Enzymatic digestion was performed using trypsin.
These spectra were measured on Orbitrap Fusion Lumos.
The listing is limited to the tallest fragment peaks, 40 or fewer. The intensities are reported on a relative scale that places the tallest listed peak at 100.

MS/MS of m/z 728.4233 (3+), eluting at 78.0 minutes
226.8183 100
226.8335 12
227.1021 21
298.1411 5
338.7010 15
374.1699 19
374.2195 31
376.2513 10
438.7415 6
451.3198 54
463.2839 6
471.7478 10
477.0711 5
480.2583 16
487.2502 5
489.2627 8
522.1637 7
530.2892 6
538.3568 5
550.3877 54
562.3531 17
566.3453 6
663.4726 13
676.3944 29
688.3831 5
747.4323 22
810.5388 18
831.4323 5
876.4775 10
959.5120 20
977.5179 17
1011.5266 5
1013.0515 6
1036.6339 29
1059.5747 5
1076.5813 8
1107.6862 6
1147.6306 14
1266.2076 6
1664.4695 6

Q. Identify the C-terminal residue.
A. K, lysine.

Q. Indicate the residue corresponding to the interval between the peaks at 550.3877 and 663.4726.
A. Observed difference: 113.0849. Matching residue: leucine or isoleucine (L/I). Residue mass: 113.0841.

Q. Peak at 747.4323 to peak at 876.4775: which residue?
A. The distance between the peaks is 129.0452, which fits the residue mass of glutamate (E), 129.0426.

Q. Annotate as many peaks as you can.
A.
550.3877	y(2)
451.3198	y(1)
1036.6339	y(6)
676.3944	b(4)
747.4323	b(5)
227.1021	int. PE
959.5120	b(7)-18
374.1699	int. PEF
810.5388	y(4)
562.3531	b(3)
977.5179	b(7)
1147.6306	b(9)
663.4726	y(3)
376.2513	b(1)
876.4775	b(6)
1076.5813	b(8)
463.2839	b(2)
1107.6862	y(7)
298.1411	int. APE
1059.5747	b(8)-17

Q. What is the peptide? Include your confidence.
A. (tmtpro)-ASVNAETVAPEFIVK(tmtpro)
Est. probability: 0.99
Other contenders: none close

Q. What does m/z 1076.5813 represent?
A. That's b(8) at m/z 1076.5813, in other words the first 8 residues (ASVNAETV), charge 1+.